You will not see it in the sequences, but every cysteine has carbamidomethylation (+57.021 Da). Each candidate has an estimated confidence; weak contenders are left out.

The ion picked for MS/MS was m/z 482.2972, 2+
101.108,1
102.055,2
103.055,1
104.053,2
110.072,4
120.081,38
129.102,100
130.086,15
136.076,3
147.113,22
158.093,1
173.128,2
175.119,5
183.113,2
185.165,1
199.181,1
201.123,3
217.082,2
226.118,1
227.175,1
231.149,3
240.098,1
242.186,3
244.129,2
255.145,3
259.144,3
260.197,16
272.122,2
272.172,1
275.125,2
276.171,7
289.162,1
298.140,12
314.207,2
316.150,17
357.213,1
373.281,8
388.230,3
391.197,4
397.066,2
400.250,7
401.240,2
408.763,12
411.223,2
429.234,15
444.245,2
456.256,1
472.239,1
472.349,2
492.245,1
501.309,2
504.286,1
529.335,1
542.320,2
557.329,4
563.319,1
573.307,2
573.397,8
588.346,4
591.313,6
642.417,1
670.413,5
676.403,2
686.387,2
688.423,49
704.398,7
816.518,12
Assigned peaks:
y1 147.113
y2 260.197
y3 373.281
y4 472.349
y5 573.397
y6 688.423
y7 816.518
y7++ 408.763
b2 276.171
b3 391.197
b4 492.245
b5 591.313
b6 704.398
y1-H2O 129.102
y1-NH3 130.086
y2-H2O 242.186
y6-H2O 670.413
y7-NH3++ 400.250
b2-NH3 259.144
b5-H2O 573.307
b6-H2O 686.387
a5 563.319
a6 676.403
int. TV-CO 173.128
int. TV-H2O 183.113
int. IL-CO 199.181
int. TV 201.123
int. DT 217.082
int. IL 227.175
int. KD 244.129
int. DTV-H2O 298.140
int. TVI 314.207
int. DTV 316.150
int. DTVI 429.234
int. KDTV 444.245
immonium K 101.108
immonium F 120.081
Ranked matches:
#1 FKDTVILK - near certain
Modified residues: none | Precursor mass error: -0.2 ppm | Explained intensity: 87% | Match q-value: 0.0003 | Source protein: Titin (TTN, Q8WZ42) | Observed mass: 962.580 Da | Residues whose order the peaks leave open: none

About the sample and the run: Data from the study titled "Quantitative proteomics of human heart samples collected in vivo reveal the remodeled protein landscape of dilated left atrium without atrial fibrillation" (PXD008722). Material from Homo sapiens was analysed. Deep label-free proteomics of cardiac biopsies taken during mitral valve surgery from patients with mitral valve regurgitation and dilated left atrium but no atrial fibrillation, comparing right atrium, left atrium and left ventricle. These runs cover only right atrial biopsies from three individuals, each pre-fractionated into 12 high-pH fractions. Experimental condition: material: right atrium biopsy; clinical group: mitral valve regurgitation; fraction: 7. Protease used: trypsin. Spectra were recorded on Q Exactive using HCD fragmentation.